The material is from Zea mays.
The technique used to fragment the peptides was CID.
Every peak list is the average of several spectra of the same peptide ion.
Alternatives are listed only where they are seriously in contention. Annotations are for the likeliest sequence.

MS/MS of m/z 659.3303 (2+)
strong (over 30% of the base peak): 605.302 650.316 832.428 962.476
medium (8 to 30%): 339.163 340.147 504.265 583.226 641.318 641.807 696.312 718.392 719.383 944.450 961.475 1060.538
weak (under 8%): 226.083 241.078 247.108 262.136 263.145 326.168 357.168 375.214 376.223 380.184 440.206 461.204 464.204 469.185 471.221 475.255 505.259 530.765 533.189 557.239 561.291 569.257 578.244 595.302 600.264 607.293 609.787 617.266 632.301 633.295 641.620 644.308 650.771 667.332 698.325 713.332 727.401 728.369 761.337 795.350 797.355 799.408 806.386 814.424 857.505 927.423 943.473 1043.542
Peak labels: 262.136 = y2 +DK, 375.214 = y3 +L, 504.265 = y4 +E, 605.302 = y5 +T, 718.392 = y6 +L, 832.428 = y7 +N, 961.475 = y8 +E, 1060.538 = y9 +V, 530.765 = y9++, 595.302 = y10++ +E, 357.168 = b3 +QEV, 600.264 = b5 +EN, 713.332 = b6 +L, 814.424 = b7 +T, 943.473 = b8 +E, 944.450 = y8-NH3, 1043.542 = y9-NH3, 241.078 = b2-NH3, 339.163 = b3-H2O, 340.147 = b3-NH3, 469.185 = b4-NH3, 583.226 = b5-NH3, 696.312 = b6-NH3, 797.355 = b7-NH3, 650.316 = precursor-H2O++, 719.383 = y6 13C, 962.476 = y8 13C
Candidate peptides:
  QEVENLTELDK, confident, 99%
Theoretical neutral mass: 1316.6460 Da | Intensity explained: 71% | Bond coverage: 9 of 10